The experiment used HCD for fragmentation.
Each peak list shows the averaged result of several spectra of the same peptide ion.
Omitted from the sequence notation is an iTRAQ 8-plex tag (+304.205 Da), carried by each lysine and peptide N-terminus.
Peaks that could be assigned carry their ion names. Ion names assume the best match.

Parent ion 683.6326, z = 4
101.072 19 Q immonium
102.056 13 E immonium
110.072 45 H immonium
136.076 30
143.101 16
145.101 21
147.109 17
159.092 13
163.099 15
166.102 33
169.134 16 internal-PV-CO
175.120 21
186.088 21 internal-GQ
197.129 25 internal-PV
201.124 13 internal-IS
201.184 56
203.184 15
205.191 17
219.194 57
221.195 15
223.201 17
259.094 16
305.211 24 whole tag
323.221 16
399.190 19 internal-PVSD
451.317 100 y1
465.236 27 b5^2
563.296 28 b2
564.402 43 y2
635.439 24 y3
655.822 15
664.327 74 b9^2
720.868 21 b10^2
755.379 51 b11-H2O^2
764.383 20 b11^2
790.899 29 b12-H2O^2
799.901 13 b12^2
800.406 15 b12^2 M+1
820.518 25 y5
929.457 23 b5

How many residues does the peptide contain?
Its length is 20 residues.

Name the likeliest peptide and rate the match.
EEQHTPVSDISALTVGQALK [high]

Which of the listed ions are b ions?
b2, b5, b9, b10, b11 and b12.

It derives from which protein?
RNA chaperone ProQ (proQ, P45577), residues 174 to 193.